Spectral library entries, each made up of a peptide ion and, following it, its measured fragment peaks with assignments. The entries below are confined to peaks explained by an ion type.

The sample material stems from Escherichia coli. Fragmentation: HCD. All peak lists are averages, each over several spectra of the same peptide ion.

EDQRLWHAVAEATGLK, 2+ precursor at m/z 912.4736
<pre>
129.103,18 [y1-H2O]
147.114,19 [y1]
212.104,18 [int. ATG-H2O]
230.115,12 [int. ATG]
260.198,9 [y2]
317.220,16 [y3]
418.268,17 [y4]
489.306,20 [y5]
518.754,11 [b8^2]
568.287,12 [b9^2]
603.805,10 [b10^2]
618.349,9 [y6]
668.330,26 [b11^2]
689.385,16 [y7]
703.846,14 [b12^2]
745.366,9 [b13-H2O^2]
773.878,18 [b14-H2O^2]
782.884,20 [b14^2]
788.453,8 [y8]
790.442,100 [y14^2]
828.406,10 [b6]
839.431,16 [b15^2]
903.473,36 [precursor-H2O^2]
965.460,12 [b7]
1135.575,16 [b9]
1206.612,9 [b10]
1335.651,14 [b11]
1406.690,9 [b12]
</pre>
Est. probability: 99%

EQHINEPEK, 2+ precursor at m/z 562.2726
<pre>
84.045,25 [immonium E-H2O]
84.081,54 [immonium K-NH3]
86.097,14 [immonium L/I]
101.071,9 [immonium Q]
102.055,26 [a1]
110.072,94 [immonium H]
129.102,82 [y1-H2O]
130.086,45 [y1-NH3]
147.113,71 [y1]
223.155,16 [int. HI-CO]
240.098,22 [b2-H2O]
241.082,13 [b2-NH3]
251.150,17 [int. HI]
258.108,11 [b2]
258.145,15 [y2-H2O]
276.155,14 [y2]
355.197,8 [y3-H2O]
373.208,100 [y3]
377.156,64 [b3-H2O]
395.167,44 [b3]
433.722,31 [y7^2]
484.240,14 [y4-H2O]
490.241,18 [b4-H2O]
494.235,27 [int. HINE]
502.250,9 [y4]
508.251,9 [b4]
553.267,22 [precursor-H2O^2]
599.266,6 [y5-NH3]
604.284,16 [b5-H2O]
616.293,46 [y5]
729.377,41 [y6]
733.326,26 [b6-H2O]
751.336,14 [b6]
866.436,33 [y7]
</pre>
Est. probability: 99%